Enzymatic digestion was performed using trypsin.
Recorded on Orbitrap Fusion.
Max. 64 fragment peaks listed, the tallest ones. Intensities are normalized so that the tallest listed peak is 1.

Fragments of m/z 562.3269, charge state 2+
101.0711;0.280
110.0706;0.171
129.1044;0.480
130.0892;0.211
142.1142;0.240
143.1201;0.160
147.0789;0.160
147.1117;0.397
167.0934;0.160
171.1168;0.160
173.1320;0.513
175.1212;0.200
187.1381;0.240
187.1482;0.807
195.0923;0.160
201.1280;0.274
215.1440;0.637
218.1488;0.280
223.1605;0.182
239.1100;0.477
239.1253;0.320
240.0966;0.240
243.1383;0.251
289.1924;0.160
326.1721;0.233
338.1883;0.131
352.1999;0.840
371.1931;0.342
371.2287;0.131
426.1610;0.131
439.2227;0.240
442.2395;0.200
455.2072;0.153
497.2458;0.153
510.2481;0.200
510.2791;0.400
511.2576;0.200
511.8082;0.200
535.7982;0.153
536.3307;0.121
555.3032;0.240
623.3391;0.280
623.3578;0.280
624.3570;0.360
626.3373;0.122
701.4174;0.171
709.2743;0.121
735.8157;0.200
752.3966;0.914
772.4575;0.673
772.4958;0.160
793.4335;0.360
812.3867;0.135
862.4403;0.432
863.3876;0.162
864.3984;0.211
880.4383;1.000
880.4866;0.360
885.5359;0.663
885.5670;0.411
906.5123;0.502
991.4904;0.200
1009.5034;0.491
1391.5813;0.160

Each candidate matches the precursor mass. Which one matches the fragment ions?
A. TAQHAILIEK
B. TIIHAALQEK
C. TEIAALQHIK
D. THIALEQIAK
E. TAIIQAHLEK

D; THIALEQIAK.

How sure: 99%
Fragment matches: y1 = 147.1117 | y2 = 218.1488 | y6 = 701.4174 | y7 = 772.4575 | y8 = 885.5359 | y9^2 = 511.8082 | b2 = 239.1100 | b3 = 352.1999 | b7 = 793.4335 | b8 = 906.5123 | int(LEQ) = 371.1931 | imm(Q) = 101.0711 | imm(H) = 110.0706